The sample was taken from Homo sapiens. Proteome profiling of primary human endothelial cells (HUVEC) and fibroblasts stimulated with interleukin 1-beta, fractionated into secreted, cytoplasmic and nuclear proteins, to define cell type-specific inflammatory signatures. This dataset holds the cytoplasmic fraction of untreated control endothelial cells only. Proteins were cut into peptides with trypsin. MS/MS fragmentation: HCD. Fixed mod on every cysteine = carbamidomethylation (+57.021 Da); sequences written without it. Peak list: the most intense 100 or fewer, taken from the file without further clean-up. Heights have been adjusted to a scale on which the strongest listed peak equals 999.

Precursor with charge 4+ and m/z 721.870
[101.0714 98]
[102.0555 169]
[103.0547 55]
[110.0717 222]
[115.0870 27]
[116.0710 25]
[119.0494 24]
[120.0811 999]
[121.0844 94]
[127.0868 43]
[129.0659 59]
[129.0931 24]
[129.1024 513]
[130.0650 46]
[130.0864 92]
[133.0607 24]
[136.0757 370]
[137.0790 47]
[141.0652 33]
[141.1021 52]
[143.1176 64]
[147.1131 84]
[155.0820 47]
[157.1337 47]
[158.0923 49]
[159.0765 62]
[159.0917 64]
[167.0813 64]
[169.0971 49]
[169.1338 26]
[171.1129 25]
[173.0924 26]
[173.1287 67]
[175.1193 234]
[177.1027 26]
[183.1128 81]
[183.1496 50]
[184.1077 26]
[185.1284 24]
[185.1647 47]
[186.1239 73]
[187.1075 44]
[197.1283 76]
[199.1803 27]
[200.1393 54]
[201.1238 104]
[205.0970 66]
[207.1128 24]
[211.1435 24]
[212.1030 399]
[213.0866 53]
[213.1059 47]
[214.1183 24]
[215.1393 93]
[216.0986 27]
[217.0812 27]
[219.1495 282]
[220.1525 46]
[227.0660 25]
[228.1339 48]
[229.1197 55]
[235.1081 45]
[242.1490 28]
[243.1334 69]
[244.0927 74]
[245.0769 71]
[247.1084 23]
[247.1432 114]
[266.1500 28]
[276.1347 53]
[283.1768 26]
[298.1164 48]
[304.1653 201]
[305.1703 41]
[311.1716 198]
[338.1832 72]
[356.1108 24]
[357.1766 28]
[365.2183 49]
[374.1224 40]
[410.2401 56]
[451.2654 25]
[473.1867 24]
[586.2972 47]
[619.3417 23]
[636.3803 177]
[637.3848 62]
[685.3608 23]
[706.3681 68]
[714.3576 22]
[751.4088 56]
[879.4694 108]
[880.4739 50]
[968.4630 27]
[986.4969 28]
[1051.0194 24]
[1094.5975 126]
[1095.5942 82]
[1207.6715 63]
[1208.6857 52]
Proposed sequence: VFGAPNVVEDEIDQYLSKQDGKIYR at M+1, fairly confident
Elemental formula: C129H199N33O42 | Share of listed intensity explained: 49% | Protein match: Nuclear protein localization protein 4 homolog (NPLOC4, Q8TAT6) | Protein positions: 99-123
Ions assigned: immonium F 120.0811, immonium Y 136.0757, a2 219.1495, y1 175.1193, b3 304.1653, int. PNV 311.1716, y5 636.3803, immonium E 102.0555, y9 1094.5975, b2 247.1432, y7 879.4694, immonium Q 101.0714, immonium F M+1 121.0844, y9 M+1 1095.5942, y2 338.1832, y10 1207.6715, y5 M+1 637.3848, int. PNVV 410.2401, y6 751.4088, int. FGA 276.1347, y7 M+1 880.4739, y1-NH3 158.0923, b6 586.2972, immonium Y M+1 137.0790, a2 M+1 220.1525, b3 M+1 305.1703, int. IDQ 357.1766, y3 451.2654, int. VEDE 473.1867, b7 685.3608